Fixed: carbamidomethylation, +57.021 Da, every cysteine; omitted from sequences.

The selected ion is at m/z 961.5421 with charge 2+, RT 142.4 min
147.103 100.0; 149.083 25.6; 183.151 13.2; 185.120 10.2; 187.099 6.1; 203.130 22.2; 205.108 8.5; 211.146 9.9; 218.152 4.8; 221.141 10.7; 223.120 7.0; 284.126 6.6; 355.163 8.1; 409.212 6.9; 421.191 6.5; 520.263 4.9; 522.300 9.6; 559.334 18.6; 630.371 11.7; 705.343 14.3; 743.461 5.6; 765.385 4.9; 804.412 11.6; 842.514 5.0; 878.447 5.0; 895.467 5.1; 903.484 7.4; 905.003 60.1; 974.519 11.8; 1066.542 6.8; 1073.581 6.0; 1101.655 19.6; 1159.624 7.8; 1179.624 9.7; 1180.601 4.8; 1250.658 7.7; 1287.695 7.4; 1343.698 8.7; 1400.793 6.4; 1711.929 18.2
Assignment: IPPDVLQDMAVIAPMLAK, 99%
Mods: none; Molecular formula: C87H148N20O24S2; Explained intensity: 37%; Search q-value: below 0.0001; Organism: Homo sapiens
Fragment matches: [(183.151, "a2"), (211.146, "b2"), (218.152, "y2"), (409.212, "internal-PPDV"), (522.300, "b5"), (559.334, "y5"), (630.371, "y6"), (743.461, "y7"), (842.514, "y8"), (905.003, "y17++"), (1159.624, "y11"), (1179.624, "b11"), (1287.695, "y12"), (1400.793, "y13"), (1711.929, "y16")]

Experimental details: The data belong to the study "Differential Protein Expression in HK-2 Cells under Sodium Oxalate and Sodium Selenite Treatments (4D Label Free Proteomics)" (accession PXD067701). Organism(s): Homo sapiens. Recorded for this sample: strain: HK-2; material: cells. The protease used was trypsin. For these measurements the instrument was Q Exactive and fragmentation was done by HCD.